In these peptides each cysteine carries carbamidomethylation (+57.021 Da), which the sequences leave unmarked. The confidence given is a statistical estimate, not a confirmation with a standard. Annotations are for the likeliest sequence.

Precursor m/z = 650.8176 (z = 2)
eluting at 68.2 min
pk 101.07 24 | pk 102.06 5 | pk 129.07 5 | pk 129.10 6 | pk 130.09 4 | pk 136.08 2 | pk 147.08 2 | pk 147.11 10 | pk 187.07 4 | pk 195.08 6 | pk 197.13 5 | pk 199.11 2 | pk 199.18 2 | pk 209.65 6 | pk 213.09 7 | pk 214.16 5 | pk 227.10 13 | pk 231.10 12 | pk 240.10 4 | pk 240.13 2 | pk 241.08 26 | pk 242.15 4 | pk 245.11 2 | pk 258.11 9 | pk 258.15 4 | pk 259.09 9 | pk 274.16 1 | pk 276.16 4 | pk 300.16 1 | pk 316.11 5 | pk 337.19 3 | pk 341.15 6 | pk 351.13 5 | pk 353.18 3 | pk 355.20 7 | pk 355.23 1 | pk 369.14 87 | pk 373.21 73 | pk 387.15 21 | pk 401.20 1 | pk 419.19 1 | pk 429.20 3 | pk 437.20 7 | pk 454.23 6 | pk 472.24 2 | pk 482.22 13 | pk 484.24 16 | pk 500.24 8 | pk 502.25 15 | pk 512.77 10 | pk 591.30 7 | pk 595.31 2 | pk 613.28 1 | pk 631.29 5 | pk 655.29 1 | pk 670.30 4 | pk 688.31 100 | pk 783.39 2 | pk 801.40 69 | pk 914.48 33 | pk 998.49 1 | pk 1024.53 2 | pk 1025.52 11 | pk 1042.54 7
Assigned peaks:
147.11,y1
276.16,y2
373.21,y3
502.25,y4
631.29,y5
688.31,y6
801.40,y7
401.20,y7++
914.48,y8
1042.54,y9
259.09,b2
387.15,b3
500.24,b4
129.10,y1-H2O
130.09,y1-NH3
258.15,y2-H2O
355.20,y3-H2O
484.24,y4-H2O
613.28,y5-H2O
670.30,y6-H2O
783.39,y7-H2O
1024.53,y9-H2O
1025.52,y9-NH3
512.77,y9-H2O++
241.08,b2-H2O
369.14,b3-H2O
482.22,b4-H2O
595.31,b5-H2O
102.06,a1
231.10,a2
472.24,a4
187.07,int GE
199.11,int EP-CO
214.16,int QL-CO
227.10,int EP
240.10,int EQ-H2O
242.15,int QL
258.11,int EQ
300.16,int LGE
316.11,int GEE
355.23,int QLL
429.20,int LGEE
101.07,imm. Q
Top hit: EEQLLGEEPEK, probability 99%
Modified residues: none; Calculated monoisotopic mass: 1299.6194 Da; Precursor mass error: +0.9 ppm; Matched intensity: 89%; From protein: Trichohyalin (TCHH, Q07283); Location: 970-980; Taxon: Homo sapiens; Residues the ladder does not order: none

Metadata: The biological source of the sample is Homo sapiens. The sample: material: stimulated saliva; extract: LysC and trypsin digest; method: nano-LC C18 reversed phase, Q Exactive HF, top12 DDA HCD. The sample was digested using trypsin. Dissociation method: HCD.